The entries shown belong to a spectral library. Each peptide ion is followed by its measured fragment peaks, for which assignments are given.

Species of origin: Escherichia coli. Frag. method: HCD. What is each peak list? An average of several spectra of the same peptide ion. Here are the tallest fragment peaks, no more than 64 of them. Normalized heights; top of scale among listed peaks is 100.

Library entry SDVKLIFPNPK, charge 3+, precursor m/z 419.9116
87.1011	6	?
101.0722	3	?
102.0563	10	?
104.0541	7	?
110.0725	17	?
116.0717	5	?
120.0820	100	F immonium
129.1035	50	y1-H2O
130.0876	6	y1-NH3
136.0769	15	?
143.1191	5	?
147.1141	11	y1
157.0617	8	?
157.1348	4	?
159.1140	6	?
173.1301	7	?
175.0725	6	a2
175.1201	11	?
176.1082	6	?
183.1506	5	?
185.1663	7	?
187.1094	5	?
197.1297	3	?
199.1814	6	?
201.0882	4	?
201.1249	6	?
203.0675	7	b2
213.1613	4	?
215.1404	7	?
217.1355	7	FP-CO internal
221.1300	7	?
223.1094	4	?
226.1563	6	y2-H2O
228.1355	8	y4++
228.1717	5	VK internal
230.1153	4	?
235.1464	5	?
244.1669	37	y2
245.1305	6	FP internal
251.1519	3	?
314.7068	4	?
324.1593	3	?
341.1832	3	y3-NH3
342.1856	3	?
348.2060	3	?
358.2130	5	y3
411.2386	4	?
412.2319	7	?
430.2333	4	b4
455.2640	34	y4
498.2807	4	?
525.3097	10	b5-H2O
543.3169	16	b5
576.3540	3	?
594.3427	3	?
595.3415	3	?
602.3330	10	y5
656.4014	11	b6
662.3792	3	?
681.4057	10	?
682.3924	6	?
715.4172	4	y6
795.4623	3	?
828.5047	5	y7
Conf.: very high, 99%